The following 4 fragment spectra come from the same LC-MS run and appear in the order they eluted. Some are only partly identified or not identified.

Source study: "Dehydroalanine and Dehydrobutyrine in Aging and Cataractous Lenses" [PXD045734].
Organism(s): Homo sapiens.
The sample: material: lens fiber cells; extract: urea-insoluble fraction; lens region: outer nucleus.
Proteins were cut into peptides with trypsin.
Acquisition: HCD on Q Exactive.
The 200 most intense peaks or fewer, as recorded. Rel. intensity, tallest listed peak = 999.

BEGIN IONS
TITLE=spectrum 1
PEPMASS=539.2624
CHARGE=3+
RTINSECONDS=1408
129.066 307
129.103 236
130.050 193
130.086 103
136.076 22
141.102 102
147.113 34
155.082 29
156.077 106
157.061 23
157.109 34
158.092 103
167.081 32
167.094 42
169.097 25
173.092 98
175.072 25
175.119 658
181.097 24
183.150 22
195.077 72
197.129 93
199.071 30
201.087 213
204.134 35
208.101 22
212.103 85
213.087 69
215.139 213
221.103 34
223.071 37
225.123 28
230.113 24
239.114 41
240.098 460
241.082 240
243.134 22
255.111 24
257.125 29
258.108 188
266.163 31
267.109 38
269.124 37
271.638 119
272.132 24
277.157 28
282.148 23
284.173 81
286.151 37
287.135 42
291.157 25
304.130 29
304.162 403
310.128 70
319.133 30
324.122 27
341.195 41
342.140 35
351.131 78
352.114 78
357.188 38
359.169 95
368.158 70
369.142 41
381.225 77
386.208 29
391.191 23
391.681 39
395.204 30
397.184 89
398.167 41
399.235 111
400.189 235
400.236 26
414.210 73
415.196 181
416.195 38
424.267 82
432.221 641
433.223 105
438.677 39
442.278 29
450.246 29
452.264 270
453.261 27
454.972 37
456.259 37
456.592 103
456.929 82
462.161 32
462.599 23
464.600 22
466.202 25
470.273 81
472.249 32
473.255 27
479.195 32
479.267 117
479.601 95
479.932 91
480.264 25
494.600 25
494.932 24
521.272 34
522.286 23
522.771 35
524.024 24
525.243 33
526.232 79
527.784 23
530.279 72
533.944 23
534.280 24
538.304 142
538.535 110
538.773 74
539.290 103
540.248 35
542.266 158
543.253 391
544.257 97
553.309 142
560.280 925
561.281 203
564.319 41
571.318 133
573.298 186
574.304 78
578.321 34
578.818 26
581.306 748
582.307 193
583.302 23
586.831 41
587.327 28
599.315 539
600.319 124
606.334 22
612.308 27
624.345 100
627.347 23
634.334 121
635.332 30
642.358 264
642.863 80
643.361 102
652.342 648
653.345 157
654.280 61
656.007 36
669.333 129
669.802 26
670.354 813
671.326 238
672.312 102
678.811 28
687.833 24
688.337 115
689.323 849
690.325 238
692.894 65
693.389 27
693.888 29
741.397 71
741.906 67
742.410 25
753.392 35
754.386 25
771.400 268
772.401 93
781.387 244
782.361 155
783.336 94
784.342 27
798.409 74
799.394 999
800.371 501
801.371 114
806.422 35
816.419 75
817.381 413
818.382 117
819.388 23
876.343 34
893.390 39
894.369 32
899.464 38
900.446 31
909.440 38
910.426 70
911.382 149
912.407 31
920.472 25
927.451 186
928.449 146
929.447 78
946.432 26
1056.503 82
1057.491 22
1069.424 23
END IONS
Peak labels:
m/z 175.119: y1 +R
m/z 304.162: y2 +E
m/z 432.221: y3 +Q
m/z 560.280: y4 +Q
m/z 689.323: y5 +Q(+0.98)
m/z 817.381: y6 +Q
m/z 946.432: y7 +E
m/z 243.134: b2 +EI
m/z 399.235: b3 +R
m/z 470.273: b4 +A
m/z 599.315: b5 +E
m/z 670.354: b6 +A
m/z 799.394: b7 +E
m/z 927.451: b8 +Q
m/z 1056.503: b9 +Q(+0.98)
m/z 157.109: y1-H2O
m/z 158.092: y1-NH3
m/z 286.151: y2-H2O
m/z 287.135: y2-NH3
m/z 414.210: y3-H2O
m/z 415.196: y3-NH3
m/z 208.101: y3-NH3++
m/z 542.266: y4-H2O
m/z 543.253: y4-NH3
m/z 271.638: y4-H2O++
m/z 272.132: y4-NH3++
m/z 400.189: y6-H2O++
m/z 678.811: y11-NH3++
m/z 225.123: b2-H2O
m/z 381.225: b3-H2O
m/z 452.264: b4-H2O
m/z 581.306: b5-H2O
m/z 291.157: b5-H2O++
m/z 652.342: b6-H2O
m/z 781.387: b7-H2O
m/z 909.440: b8-H2O
m/z 910.426: b8-NH3
m/z 215.139: a2
m/z 442.278: a4
m/z 571.318: a5
m/z 642.358: a6
m/z 771.400: a7
m/z 899.464: a8
m/z 173.092: internal AE-CO
m/z 201.087: internal AE
m/z 230.113: internal EQ-CO
m/z 240.098: internal EQ-H2O
m/z 257.125: internal QQ
m/z 258.108: internal EQ
m/z 357.188: internal RAE
m/z 400.236: b3 isotope
m/z 416.195: y3-NH3 isotope
m/z 433.223: y3 isotope
m/z 544.257: y4-NH3 isotope
m/z 561.281: y4 isotope
m/z 582.307: b5-H2O isotope
m/z 600.319: b5 isotope
m/z 643.361: a6 isotope
m/z 653.345: b6-H2O isotope
m/z 690.325: y5 isotope
m/z 772.401: a7 isotope
m/z 818.382: y6 isotope
m/z 819.388: y6 2nd isotope
m/z 928.449: b8 isotope
m/z 929.447: b8 2nd isotope
Hits: {"EIRAEAEQQ(+0.98)QQER": 0.98}
Chemical formula: C64H106N22O27
Share of listed intensity explained: 62%
Cleavages seen: 11 of 12
Neutral mass: 1614.765 Da
Residues the ladder does not order: E1-I2

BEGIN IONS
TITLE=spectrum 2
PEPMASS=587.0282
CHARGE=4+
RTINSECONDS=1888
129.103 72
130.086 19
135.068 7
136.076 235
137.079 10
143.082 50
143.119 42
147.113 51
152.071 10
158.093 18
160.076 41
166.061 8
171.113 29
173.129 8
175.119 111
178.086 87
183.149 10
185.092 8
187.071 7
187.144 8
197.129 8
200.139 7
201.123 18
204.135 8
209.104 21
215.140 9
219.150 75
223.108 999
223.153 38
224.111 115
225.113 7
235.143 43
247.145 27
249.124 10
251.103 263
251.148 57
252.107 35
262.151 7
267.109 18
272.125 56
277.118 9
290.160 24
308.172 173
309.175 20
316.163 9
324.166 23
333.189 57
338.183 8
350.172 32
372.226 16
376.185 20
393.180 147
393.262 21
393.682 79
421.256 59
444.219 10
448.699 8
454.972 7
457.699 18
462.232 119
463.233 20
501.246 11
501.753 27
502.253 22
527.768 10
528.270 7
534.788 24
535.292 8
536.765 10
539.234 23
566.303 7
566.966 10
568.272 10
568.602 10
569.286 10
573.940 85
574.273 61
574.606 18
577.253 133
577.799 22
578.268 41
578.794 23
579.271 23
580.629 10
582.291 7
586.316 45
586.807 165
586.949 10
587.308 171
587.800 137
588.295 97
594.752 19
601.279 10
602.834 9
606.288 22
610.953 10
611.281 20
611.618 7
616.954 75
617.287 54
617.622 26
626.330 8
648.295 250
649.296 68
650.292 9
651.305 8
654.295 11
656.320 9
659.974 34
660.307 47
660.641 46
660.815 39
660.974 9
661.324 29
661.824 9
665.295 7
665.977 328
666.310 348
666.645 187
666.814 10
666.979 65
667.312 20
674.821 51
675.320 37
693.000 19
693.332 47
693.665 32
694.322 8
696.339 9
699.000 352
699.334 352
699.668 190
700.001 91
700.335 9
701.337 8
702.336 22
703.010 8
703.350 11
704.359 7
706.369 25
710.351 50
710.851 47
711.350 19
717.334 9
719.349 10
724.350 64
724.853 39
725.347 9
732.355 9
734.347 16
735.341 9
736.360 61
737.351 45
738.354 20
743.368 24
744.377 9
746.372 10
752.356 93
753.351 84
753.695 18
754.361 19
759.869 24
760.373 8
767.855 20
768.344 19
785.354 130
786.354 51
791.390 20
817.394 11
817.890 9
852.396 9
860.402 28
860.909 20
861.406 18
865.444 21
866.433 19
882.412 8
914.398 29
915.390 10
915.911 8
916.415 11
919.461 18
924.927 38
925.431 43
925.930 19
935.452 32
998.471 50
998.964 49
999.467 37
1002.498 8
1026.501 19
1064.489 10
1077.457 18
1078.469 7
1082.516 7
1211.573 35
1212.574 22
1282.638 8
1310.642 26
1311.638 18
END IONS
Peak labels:
m/z 175.119: y1 +R
m/z 262.151: y2 +S
m/z 333.189: y3 +A
m/z 462.232: y4 +E
m/z 577.253: y5 +D
m/z 648.295: y6 +A
m/z 785.354: y7 +H
m/z 393.180: y7++
m/z 914.398: y8 +E
m/z 457.699: y8++
m/z 1077.457: y9 +Y
m/z 539.234: y9++
m/z 860.402: y14++
m/z 573.940: y14+++
m/z 924.927: y15++ +Q(+0.98)
m/z 616.954: y15+++
m/z 998.471: y16++ +F
m/z 665.977: y16+++
m/z 699.000: y17+++ +V
m/z 251.103: b2 +SY
m/z 350.172: b3 +V
m/z 158.093: y1-NH3
m/z 316.163: y3-NH3
m/z 444.219: y4-H2O
m/z 448.699: y8-H2O++
m/z 594.752: y10-NH3++
m/z 916.415: y15-NH3++
m/z 223.108: a2
m/z 187.071: internal AD
m/z 209.104: internal HA
m/z 219.150: internal VF-CO
m/z 247.145: internal VF
m/z 249.124: internal FQ(+0.98)-CO
m/z 267.109: internal EH
m/z 277.118: internal FQ(+0.98)
m/z 376.185: internal VFQ(+0.98)
m/z 136.076: imm Y
m/z 137.079: imm Y isotope
m/z 224.111: a2 isotope
m/z 225.113: a2 2nd isotope
m/z 252.107: b2 isotope
m/z 393.682: y7++ isotope
m/z 463.233: y4 isotope
m/z 574.273: y14+++ isotope
m/z 574.606: y14+++ 2nd isotope
m/z 617.287: y15+++ isotope
m/z 617.622: y15+++ 2nd isotope
m/z 649.296: y6 isotope
m/z 666.310: y16+++ isotope
m/z 666.645: y16+++ 2nd isotope
m/z 666.979: y16+++ 3rd isotope
m/z 699.334: y17+++ isotope
m/z 699.668: y17+++ 2nd isotope
m/z 700.001: y17+++ 3rd isotope
m/z 786.354: y7 isotope
m/z 860.909: y14++ isotope
m/z 861.406: y14++ 2nd isotope
m/z 925.431: y15++ isotope
m/z 925.930: y15++ 2nd isotope
m/z 998.964: y16++ isotope
m/z 999.467: y16++ 2nd isotope
m/z 1078.469: y9 isotope
Hits: {"SYVFQ(+0.98)TRKEQYEHADEASR": 0.75, "SYVFQTRKEQ(+0.98)YEHADEASR": 0.20}
Neutral mass: 2344.084 Da

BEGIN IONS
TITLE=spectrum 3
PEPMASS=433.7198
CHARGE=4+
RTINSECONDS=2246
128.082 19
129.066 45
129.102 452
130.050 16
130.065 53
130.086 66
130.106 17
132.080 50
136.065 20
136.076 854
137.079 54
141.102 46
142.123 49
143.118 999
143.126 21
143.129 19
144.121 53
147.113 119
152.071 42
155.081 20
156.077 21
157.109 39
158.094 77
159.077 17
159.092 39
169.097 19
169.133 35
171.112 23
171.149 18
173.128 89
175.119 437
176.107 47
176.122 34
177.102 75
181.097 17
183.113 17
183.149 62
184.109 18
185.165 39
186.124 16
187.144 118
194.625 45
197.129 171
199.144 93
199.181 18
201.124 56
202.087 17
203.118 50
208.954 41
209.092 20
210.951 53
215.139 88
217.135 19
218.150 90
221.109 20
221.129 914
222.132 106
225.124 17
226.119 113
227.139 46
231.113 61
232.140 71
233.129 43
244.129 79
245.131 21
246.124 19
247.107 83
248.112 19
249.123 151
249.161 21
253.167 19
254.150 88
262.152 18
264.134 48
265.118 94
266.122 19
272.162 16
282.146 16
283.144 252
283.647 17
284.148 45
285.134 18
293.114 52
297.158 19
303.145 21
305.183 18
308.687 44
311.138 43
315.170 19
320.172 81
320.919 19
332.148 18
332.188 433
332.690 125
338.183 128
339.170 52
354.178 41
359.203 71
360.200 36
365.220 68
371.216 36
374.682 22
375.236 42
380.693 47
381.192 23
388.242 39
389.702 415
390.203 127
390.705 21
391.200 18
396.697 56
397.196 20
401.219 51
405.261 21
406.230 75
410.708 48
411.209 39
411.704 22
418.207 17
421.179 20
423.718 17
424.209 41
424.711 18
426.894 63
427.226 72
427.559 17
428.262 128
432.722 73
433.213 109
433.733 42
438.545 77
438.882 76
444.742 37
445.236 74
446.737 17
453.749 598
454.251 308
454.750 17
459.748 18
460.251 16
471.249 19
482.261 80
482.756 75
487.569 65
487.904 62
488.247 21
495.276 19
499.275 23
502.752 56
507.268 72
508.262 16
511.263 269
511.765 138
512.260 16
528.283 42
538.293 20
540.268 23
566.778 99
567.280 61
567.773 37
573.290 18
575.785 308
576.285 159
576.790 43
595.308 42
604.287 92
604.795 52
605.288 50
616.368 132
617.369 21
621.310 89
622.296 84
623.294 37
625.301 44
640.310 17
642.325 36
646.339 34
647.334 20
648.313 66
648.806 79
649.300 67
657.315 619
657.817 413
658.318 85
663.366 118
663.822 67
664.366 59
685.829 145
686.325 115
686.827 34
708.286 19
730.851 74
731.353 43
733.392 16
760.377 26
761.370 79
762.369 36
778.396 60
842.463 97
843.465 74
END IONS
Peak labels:
m/z 175.119: y1 +R
m/z 388.242: y3 +GR
m/z 194.625: y3++
m/z 130.086: y3+++
m/z 663.366: y5 +FQ
m/z 332.188: y5++
m/z 482.261: y7++ +K(+58.01)N
m/z 685.829: y10++ +YED
m/z 215.139: b2 +IT
m/z 157.109: y1-H2O
m/z 158.094: y1-NH3
m/z 371.216: y3-NH3
m/z 499.275: y4-NH3
m/z 646.339: y5-NH3
m/z 380.693: y6-NH3++
m/z 197.129: b2-H2O
m/z 187.144: a2
m/z 136.076: imm Y
m/z 137.079: imm Y isotope
m/z 176.122: y1 isotope
m/z 332.690: y5++ isotope
m/z 381.192: y6-NH3++ isotope
m/z 664.366: y5 isotope
m/z 686.325: y10++ isotope
m/z 686.827: y10++ 2nd isotope
Hits: {"ITFYEDK(+58.01)NFQGRR": 0.65}
Neutral mass: 1730.850 Da

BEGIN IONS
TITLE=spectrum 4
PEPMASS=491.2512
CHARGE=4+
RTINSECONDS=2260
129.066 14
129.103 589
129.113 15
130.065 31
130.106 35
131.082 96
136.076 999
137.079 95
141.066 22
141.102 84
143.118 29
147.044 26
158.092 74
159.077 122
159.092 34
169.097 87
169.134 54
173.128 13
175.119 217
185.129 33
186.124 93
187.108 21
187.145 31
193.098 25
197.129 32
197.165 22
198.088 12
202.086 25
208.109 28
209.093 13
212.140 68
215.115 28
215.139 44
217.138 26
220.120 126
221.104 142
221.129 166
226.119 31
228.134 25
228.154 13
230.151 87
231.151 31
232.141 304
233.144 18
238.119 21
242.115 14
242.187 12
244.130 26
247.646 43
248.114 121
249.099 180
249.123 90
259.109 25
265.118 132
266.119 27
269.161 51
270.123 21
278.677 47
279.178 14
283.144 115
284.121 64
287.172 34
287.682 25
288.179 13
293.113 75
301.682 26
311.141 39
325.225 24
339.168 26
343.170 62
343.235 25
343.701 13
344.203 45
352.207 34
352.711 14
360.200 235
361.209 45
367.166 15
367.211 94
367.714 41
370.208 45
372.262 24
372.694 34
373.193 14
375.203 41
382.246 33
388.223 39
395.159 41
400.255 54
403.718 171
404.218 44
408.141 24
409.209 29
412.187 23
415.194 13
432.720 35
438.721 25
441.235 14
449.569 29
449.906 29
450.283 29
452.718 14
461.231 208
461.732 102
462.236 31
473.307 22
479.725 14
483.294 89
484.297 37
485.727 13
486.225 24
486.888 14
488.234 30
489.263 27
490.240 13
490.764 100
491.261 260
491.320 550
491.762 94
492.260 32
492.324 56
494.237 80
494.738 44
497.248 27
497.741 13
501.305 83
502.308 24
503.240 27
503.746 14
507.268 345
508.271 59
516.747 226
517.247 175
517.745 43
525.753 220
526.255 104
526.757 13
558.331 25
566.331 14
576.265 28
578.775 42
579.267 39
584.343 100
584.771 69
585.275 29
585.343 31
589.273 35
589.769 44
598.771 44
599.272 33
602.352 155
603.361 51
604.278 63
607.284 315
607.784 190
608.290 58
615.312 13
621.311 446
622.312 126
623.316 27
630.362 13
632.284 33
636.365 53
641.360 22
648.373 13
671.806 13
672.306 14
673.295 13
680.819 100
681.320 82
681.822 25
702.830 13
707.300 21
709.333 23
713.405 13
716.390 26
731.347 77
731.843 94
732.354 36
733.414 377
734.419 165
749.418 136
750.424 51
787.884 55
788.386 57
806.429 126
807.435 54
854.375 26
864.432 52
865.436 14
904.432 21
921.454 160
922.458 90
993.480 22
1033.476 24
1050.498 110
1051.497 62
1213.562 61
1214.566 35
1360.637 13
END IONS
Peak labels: none
Hits: not identified
Neutral mass: 1960.976 Da